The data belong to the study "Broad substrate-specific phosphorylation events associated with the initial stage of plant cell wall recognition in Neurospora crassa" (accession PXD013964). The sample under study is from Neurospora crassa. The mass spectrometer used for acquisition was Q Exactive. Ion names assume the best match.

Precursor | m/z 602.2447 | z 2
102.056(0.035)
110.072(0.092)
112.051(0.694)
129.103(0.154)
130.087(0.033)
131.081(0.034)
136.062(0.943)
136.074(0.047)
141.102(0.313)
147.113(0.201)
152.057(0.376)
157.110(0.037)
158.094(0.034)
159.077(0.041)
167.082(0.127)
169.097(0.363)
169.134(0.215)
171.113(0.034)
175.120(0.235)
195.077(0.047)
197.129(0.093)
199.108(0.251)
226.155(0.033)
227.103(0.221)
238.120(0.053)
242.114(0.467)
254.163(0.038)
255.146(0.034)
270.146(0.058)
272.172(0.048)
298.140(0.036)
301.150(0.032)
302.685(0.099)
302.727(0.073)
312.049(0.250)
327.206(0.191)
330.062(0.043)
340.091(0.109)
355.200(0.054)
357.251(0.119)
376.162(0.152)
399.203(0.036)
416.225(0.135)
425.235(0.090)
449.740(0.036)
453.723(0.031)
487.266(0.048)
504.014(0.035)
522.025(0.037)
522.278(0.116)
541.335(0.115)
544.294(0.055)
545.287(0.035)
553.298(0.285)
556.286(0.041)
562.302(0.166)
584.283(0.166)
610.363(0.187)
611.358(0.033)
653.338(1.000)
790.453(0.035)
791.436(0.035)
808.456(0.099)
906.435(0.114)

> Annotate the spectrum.
a2 (131.08), y1-H2O (157.11), y1-NH3 (158.09), b2 (159.08), y1 (175.12), b3-H3PO4 (242.11), b3 (340.09), b4-H3PO4 (355.20), y7²⁺ (376.16), y4-NH3 (399.20), y4 (416.23), y5 (487.27), y6-H3PO4 (556.29), y7-H3PO4 (653.34)

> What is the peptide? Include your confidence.
TGT(+79.97)LPS(+79.97)APGSR [almost certain, 98%]

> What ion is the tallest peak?
m/z 653.338 is due to y7-H3PO4, that is, the last 7 residues (PSAPGSR), charge 1+ after loss of phosphoric acid.

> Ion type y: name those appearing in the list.
y1, y4, y5 and y7.